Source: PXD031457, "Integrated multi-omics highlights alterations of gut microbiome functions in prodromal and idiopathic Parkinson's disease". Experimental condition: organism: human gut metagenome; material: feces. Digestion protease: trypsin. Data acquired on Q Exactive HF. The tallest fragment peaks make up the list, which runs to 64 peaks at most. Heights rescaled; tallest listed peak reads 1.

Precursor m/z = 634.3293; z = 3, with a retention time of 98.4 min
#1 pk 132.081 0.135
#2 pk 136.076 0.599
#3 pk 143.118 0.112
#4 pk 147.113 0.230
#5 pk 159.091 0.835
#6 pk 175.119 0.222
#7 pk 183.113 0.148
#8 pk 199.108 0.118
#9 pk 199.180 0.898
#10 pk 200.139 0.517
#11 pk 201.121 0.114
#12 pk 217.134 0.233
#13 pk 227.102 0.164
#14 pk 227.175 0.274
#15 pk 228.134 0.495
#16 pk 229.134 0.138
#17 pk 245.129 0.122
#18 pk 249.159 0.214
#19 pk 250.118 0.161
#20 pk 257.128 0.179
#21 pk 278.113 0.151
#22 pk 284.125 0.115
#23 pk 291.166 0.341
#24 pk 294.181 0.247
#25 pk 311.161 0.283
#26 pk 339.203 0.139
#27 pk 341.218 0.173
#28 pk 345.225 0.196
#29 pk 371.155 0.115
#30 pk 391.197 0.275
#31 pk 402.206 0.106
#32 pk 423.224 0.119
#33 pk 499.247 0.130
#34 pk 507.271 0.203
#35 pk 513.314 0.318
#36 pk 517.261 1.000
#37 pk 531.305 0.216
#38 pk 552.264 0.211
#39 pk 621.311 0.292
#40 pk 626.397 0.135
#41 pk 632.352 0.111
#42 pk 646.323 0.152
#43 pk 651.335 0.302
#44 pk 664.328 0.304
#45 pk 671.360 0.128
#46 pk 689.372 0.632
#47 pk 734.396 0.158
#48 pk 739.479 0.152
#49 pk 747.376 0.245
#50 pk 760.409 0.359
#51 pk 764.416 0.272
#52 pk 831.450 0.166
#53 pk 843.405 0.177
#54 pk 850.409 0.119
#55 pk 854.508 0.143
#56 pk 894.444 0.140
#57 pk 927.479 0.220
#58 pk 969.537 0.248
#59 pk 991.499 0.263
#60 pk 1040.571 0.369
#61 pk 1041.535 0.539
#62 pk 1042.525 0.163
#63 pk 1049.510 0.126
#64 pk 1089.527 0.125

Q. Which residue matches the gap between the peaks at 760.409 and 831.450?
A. Difference 71.041, in line with alanine (A) (residue mass 71.037).

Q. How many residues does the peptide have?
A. Residues: 17.

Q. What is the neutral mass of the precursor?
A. Take the m/z, subtract 1.00728, multiply what remains by 3, and you get 1899.966 Da.

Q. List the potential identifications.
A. IKDLDEELNAAGTWIGR
How sure: confident, 99%
Competing matches: n/a

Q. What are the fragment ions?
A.
* 159.091 = W immonium
* 175.119 = y1+
* 339.203 = b3-H2O+
* 345.225 = y3+
* 531.305 = y4+
* 632.352 = y5+
* 671.360 = y6-H2O+
* 689.372 = y6+
* 760.409 = y7+
* 831.450 = y8+
* 843.405 = b7+
* 894.444 = y16++
* 927.479 = y9-H2O+
* 1040.571 = y10-H2O+
* 1041.535 = y10-NH3+

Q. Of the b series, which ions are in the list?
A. b7.

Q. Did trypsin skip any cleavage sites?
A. The count is 1, after K2.

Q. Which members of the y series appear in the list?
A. y1, y3, y4, y5, y6, y7, y8 and y16.